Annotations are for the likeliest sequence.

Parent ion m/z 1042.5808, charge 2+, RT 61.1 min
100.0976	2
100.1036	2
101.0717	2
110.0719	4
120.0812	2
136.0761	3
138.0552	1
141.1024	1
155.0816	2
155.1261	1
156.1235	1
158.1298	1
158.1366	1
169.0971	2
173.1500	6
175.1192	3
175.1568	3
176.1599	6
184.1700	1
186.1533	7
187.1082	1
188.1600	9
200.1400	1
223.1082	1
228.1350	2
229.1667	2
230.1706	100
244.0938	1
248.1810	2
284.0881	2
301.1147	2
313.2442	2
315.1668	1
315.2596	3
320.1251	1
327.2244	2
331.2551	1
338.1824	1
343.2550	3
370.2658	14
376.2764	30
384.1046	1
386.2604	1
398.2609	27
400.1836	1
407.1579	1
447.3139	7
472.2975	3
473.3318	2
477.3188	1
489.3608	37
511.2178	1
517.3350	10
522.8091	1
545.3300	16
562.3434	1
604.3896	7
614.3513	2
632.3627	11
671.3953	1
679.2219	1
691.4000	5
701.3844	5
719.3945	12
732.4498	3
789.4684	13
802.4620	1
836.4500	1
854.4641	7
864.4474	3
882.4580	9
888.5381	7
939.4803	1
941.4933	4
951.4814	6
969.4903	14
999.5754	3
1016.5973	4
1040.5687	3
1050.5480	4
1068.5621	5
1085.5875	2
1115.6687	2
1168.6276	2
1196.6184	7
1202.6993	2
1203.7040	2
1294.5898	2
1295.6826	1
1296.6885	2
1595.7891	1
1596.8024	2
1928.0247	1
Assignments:
- 376.2764: y1 +K(+229.16)
- 489.3608: y2 +L
- 604.3896: y3 +D
- 732.4498: y4 +Q
- 789.4684: y5 +G
- 888.5381: y6 +V
- 1016.5973: y7 +Q
- 1115.6687: y8 +V
- 1202.6993: y9 +S
- 327.2244: b1 +(+229.16)-P
- 398.2609: b2 +A
- 545.3300: b3 +F
- 632.3627: b4 +S
- 719.3945: b5 +S
- 882.4580: b6 +Y
- 969.4903: b7 +S
- 1068.5621: b8 +V
- 1196.6184: b9 +Q
- 1295.6826: b10 +V
- 1595.7891: b13 +GQD
- 999.5754: y7-NH3
- 614.3513: b4-H2O
- 701.3844: b5-H2O
- 864.4474: b6-H2O
- 951.4814: b7-H2O
- 1050.5480: b8-H2O
- 370.2658: a2
- 517.3350: a3
- 691.4000: a5
- 854.4641: a6
- 941.4933: a7
- 1040.5687: a8
- 1168.6276: a9
- 169.0971: int(SV-H2O)
- 187.1082: int(SV)
- 200.1400: int(VQ-CO)
- 228.1350: int(VQ)
- 244.0938: int(QD)
- 301.1147: int(GQD)
- 315.1668: int(SVQ)
- 400.1836: int(VGQD)
- 101.0717: immonium Q
- 120.0812: immonium F
- 136.0761: immonium Y
- 230.1706: cleaved tag
- 1203.7040: y9 iso1
- 1296.6885: b10 iso1
- 1596.8024: b13 iso1
Possible identities: {"(+229.16)-PAFSSYSVQVGQDLK(+229.16)": "very high, 99%"}
PTMs: a TMT 6/10/11-plex tag on the N-terminus and a TMT 6/10/11-plex tag on K15
Formula: C89[13C]8H152N20[15N]2O28
Calculated mass: 2083.1356 Da
Precursor error: +5.5 ppm
Precursor neutral mass: 2083.147 Da

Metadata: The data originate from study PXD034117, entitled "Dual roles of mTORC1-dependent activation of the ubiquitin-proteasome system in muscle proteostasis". Organism of origin: Mus musculus. Conditions of this sample: material: skeletal muscle. Proteins were proteolysed with trypsin. Instrument: Q Exactive HF.